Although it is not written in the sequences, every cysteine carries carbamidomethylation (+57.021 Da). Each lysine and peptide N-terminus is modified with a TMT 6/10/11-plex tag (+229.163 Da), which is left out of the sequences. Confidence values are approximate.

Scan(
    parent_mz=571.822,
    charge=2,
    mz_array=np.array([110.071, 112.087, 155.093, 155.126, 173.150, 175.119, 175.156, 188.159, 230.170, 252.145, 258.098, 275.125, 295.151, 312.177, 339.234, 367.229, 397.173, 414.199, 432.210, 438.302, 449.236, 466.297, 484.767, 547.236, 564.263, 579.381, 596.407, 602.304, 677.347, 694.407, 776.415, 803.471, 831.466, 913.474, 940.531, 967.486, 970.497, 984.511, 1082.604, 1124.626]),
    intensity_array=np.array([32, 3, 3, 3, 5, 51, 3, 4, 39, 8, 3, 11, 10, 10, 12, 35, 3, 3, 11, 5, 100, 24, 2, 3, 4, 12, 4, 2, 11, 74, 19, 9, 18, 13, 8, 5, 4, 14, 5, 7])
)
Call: HVIDHHR
How sure: secure, 99%
Modified residues: only the fixed ones; Matched intensity: 84%; Backbone bonds with an ion: 6 of 6; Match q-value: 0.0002; Source protein: Probable manganese-dependent inorganic pyrophosphatase (ppaC, P65752); Protein positions: 93-99; Measured neutral mass: 1141.629 Da; Order not fixed by the main ion series: none
What each peak is:
m/z 110.071: imm H
m/z 112.087: imm R-NH3
m/z 175.119: y1+
m/z 230.170: intact tag
m/z 275.125: int HH
m/z 295.151: y2-NH3+
m/z 312.177: y2+
m/z 339.234: a1+
m/z 367.229: b1+
m/z 432.210: y3-NH3+
m/z 438.302: a2+
m/z 449.236: y3+
m/z 466.297: b2+
m/z 484.767: b6++
m/z 547.236: y4-NH3+
m/z 564.263: y4+
m/z 579.381: b3+
m/z 677.347: y5+
m/z 694.407: b4+
m/z 776.415: y6+
m/z 803.471: a5+
m/z 831.466: b5+

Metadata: The sample was prepared from Staphylococcus aureus. Conditions of this sample: tmt mix: ticagrelor doses and temperatures (2D thermal proteome profiling). The proteins underwent trypsin digestion. Spectra were acquired on Q Exactive.